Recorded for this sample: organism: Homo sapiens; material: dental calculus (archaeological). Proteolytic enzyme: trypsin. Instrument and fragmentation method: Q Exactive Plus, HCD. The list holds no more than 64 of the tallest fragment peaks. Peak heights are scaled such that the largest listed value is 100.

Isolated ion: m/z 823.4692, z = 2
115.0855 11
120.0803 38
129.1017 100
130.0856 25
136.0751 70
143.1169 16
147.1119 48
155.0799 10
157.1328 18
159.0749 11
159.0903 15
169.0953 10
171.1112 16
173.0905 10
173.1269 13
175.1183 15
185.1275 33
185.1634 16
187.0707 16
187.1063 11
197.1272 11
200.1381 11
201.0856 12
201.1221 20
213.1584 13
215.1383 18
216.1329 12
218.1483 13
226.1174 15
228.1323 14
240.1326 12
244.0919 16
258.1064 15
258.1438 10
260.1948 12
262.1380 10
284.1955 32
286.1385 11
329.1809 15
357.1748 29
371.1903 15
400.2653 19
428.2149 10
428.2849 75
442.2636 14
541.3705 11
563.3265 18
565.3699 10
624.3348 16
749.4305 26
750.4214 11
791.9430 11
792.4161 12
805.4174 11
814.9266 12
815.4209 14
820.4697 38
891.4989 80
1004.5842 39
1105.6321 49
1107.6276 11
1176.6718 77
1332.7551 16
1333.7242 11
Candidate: IAEGVATLAASVYPRK, near certain, 99%
Formula: C74H124N20O22
Calculated monoisotopic mass: 1644.9199 Da
Mass error: +2.4 ppm
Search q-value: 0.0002
Precursor neutral mass: 1644.924 Da
Explained peaks: 129.1017: y1-18, 891.4989: y8, 1176.6718: y11, 136.0751: imm(Y), 1105.6321: y10, 147.1119: y1, 1004.5842: y9, 820.4697: y7, 185.1275: b2, 357.1748: internal AEGV, 749.4305: y6, 130.0856: y1-17, 400.2653: y3, 563.3265: y4, 157.1328: a2, 215.1383: internal TL, 143.1169: internal VA-28, 187.0707: internal EG, 171.1112: internal VA, 624.3348: b7-18, 1332.7551: y13, 371.1903: b4, 258.1064: internal AEG, 329.1809: internal GVAT, 228.1323: internal GVA, 240.1326: internal ASV-18, 201.0856: internal AE, 187.1063: internal SV, 286.1385: internal EGV, 197.1272: internal TL-18, 159.0749: internal AS, 173.0905: internal AT, 169.0953: internal SV-18, 258.1438: internal ASV, 155.0799: internal AT-18